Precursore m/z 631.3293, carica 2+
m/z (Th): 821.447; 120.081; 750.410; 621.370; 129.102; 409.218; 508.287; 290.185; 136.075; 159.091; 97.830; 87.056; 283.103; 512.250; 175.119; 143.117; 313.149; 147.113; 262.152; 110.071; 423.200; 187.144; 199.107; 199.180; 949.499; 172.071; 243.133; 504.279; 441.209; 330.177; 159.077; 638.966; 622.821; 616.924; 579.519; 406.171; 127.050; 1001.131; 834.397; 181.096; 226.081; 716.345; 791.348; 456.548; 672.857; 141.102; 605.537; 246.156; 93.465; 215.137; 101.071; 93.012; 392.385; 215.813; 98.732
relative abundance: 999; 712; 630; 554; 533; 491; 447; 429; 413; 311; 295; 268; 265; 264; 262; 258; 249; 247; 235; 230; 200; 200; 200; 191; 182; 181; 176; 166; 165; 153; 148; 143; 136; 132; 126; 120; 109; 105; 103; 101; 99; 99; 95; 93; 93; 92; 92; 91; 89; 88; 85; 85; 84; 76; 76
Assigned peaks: immonium N at 87.056 | immonium Q at 101.071 | immonium Y at 136.075 | internal GN at 172.071 | y1 at 175.119 | b2-H2O at 181.096 | b2 at 199.107 | internal EI-CO at 215.137 | internal EI at 243.133 | y2 at 246.156 | b3 at 313.149 | y3 at 409.218 | b4-H2O at 423.200 | b4 at 441.209 | y4 at 508.287 | b5 at 512.250 | y5 at 621.370 | precursor-NH3++ at 622.821 | y6 at 750.410 | y7 at 821.447 | y8 at 949.499
Rank 1: (+27.99)-IGNQAEIVYAR - very likely, 90%
Elemental formula: C55H88N16O18
Precursor mass error: -1.7 ppm
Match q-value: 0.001
Protein: Glycosyl hydrolase (BKM63_15300, A0A1J7BQV5)
Position in protein: 421-431
Taxon: Flavobacterium johnsoniae
Neutral mass: 1260.644 Da

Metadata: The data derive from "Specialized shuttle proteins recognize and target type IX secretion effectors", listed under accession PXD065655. The material is from Flavobacterium johnsoniae. Conditions of this sample: strain: CJ1827 (streptomycin-resistant derivative of ATCC 17061); material: cell lysate; medium: Casitone Yeast Extract (CYE); extract: anti-GFP co-immunoprecipitation after DSSO cross-linking. Digested with trypsin. Acquisition was done on Q Exactive Plus. Fragment peaks have been charge-reduced to 1+ wherever their charge could be determined.